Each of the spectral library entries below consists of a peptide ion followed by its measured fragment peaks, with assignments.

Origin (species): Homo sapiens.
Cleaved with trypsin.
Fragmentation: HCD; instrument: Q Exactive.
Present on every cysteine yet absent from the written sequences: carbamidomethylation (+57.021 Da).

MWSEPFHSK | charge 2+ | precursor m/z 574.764
peak 84.081 / 1035 <Imm-K-NH3>
peak 86.097 / 2793
peak 86.397 / 435
peak 91.924 / 1011
peak 95.989 / 712
peak 95.994 / 892
peak 104.053 / 8599 <Imm-M>
peak 110.072 / 878 <Imm-H>
peak 115.086 / 563
peak 120.081 / 768 <Imm-F>
peak 129.102 / 1123 <y1-H2O>
peak 130.065 / 1725
peak 130.086 / 1089 <y1-NH3>
peak 132.081 / 936
peak 133.042 / 833
peak 136.075 / 799
peak 147.113 / 1058 <y1>
peak 158.083 / 837
peak 159.058 / 3416
peak 159.092 / 3455 <Imm-W>
peak 170.060 / 892
peak 187.087 / 2605
peak 222.298 / 475
peak 226.118 / 1628
peak 229.117 / 464
peak 245.110 / 2035
peak 258.143 / 541
peak 290.132 / 10000 <a2>
peak 298.151 / 742
peak 318.126 / 1261 <b2>
peak 381.190 / 503
peak 383.965 / 685
peak 409.182 / 1484
peak 423.222 / 1949
peak 500.730 / 1272 <y8-NH3++>
peak 528.252 / 1224
peak 556.250 / 638
peak 614.761 / 465
peak 648.331 / 1327
peak 696.776 / 493
peak 722.511 / 494
peak 744.362 / 550 <y6>
peak 831.400 / 9072 <y7>
peak 1017.475 / 2571 <y8>
peak 1078.464 / 519
peak 1143.932 / 551
How sure: probable, 95%

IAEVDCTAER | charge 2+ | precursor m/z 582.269
peak 84.045 / 350 <Imm-E-H2O>
peak 84.081 / 241
peak 86.097 / 10000 <Imm-L/I>
peak 88.022 / 371
peak 88.040 / 1052 <Imm-D>
peak 91.920 / 404
peak 96.292 / 614
peak 102.056 / 483 <Imm-E>
peak 110.064 / 273
peak 110.072 / 3518
peak 112.087 / 281 <Imm-R-NH3>
peak 116.017 / 566
peak 116.071 / 288
peak 127.050 / 306
peak 127.087 / 288
peak 133.043 / 1963 <Imm-C(cam)>
peak 155.081 / 490 <int(TA-H2O)>
peak 157.133 / 4050 <a2>
peak 158.092 / 795 <y1-NH3>
peak 169.133 / 1326
peak 173.055 / 280
peak 173.091 / 508 <int(TA)>
peak 175.119 / 2988 <y1>
peak 183.113 / 461
peak 185.056 / 271
peak 185.128 / 4961 <b2>
peak 197.128 / 547
peak 201.087 / 1240 <int(AE)>
peak 201.123 / 812
peak 211.108 / 323
peak 212.103 / 981
peak 237.134 / 356
peak 242.076 / 356
peak 254.124 / 430
peak 275.125 / 914
peak 276.064 / 575 <int(DC)>
peak 283.177 / 254
peak 311.172 / 933
peak 314.171 / 1866 <b3>
peak 314.691 / 608
peak 316.161 / 558
peak 326.133 / 299
peak 333.085 / 506
peak 333.188 / 3081
peak 375.198 / 676 <y3>
peak 385.181 / 320
peak 385.242 / 282
peak 424.253 / 244
peak 432.256 / 3589
peak 476.246 / 927 <y4>
peak 531.323 / 1392
peak 621.536 / 262
peak 628.376 / 1234
peak 636.275 / 1910 <y5>
peak 648.332 / 335
peak 685.399 / 838
peak 751.304 / 3552 <y6>
peak 790.888 / 352
peak 800.431 / 251
peak 801.437 / 277
peak 850.373 / 2678 <y7>
peak 979.412 / 3149 <y8>
peak 1050.448 / 2729 <y9>
peak 1052.438 / 246
How sure: secure, 99%